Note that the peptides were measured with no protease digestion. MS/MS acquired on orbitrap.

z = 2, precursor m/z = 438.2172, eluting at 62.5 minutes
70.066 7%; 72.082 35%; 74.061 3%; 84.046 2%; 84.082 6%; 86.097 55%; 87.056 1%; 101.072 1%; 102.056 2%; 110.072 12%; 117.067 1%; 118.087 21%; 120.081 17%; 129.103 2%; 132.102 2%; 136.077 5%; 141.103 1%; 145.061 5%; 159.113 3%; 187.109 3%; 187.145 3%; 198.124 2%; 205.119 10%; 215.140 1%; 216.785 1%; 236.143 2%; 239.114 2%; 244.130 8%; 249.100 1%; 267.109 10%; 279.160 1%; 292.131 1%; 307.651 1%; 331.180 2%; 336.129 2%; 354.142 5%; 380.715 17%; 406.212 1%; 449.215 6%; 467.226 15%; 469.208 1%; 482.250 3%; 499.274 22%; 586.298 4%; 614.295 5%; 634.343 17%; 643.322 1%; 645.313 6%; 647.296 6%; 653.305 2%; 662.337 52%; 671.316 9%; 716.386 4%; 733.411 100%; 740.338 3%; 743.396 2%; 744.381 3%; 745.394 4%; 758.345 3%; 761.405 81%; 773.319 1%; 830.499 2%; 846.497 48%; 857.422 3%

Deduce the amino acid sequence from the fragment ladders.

The precursor sits at m/z 438.2172 with charge 2+, so the neutral mass is 874.420 Da.

b series, read from the N-terminus, beginning at a proton (1.007):
b2 267.109: +266.102 = maybe E + H; order not shown
b3 354.142: +87.033 = S
b4 467.226: +113.084 = L/I
b5 614.295: +147.069 = F
b6 671.316: +57.021 = G
b7 758.345: +87.029 = S
From the last b ion up to MH+ less water: 99.07 = V

Putting the steps together: (266.102 Da)SLFGSV. This is not a full sequence. Leu and Ile weigh the same, so both are written L.

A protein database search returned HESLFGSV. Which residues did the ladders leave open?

The gap of 266.102 is HE, calculated 266.102.
The whole peptide comes to 874.418 Da, against 874.420 measured.

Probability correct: 0.99
Interpreted peaks:
L/I immonium 86.097
V immonium 72.082
y1 118.087
F immonium 120.081
b4 467.226
H immonium 110.072
b2 267.109
y2 205.119
b6 671.316
y3-H2O 244.130
b4-H2O 449.215
b5 614.295
b3 354.142
a5 586.298
b7-H2O 740.338
y2-H2O 187.109
b7 758.345
b6-H2O 653.305
b3-H2O 336.129
a2 239.114
E-H2O immonium 84.046
E immonium 102.056
a6 643.322
b2-H2O 249.100
b5 2+ 307.651
internal FGS 292.131